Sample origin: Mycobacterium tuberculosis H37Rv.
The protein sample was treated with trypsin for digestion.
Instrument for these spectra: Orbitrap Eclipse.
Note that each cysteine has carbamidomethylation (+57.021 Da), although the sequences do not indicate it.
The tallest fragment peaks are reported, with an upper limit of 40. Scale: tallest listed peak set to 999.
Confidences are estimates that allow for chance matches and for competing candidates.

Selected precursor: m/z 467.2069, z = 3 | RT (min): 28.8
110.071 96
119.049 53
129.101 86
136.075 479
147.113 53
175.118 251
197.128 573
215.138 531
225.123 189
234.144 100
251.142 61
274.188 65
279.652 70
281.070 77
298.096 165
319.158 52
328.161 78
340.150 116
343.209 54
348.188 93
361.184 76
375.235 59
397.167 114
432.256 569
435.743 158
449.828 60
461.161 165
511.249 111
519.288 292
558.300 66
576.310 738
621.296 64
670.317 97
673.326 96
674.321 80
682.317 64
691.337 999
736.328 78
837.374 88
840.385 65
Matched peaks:
y1 +K	147.113
y2 +S	234.144
y3 +N	348.188
y4 +Y	511.249
y6 +GN	682.317
y8 +GT	840.385
b3 +YCH	461.161
y1-18	129.101
immonium H	110.071
immonium Y	136.075
Sequence: YCHVGTGNYNSK
P(correct): 0.99
Modified residues: only the fixed ones
Elemental formula: C59H86N18O20S
Theoretical neutral mass: 1398.5986 Da
Backbone bonds with an ion: 7 of 11
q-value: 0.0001
Protein: Polyphosphate kinase (ppk, P9WHV9)
Residues: 508-519
Protein's organism: Mycobacterium tuberculosis
Measured neutral mass: 1398.599 Da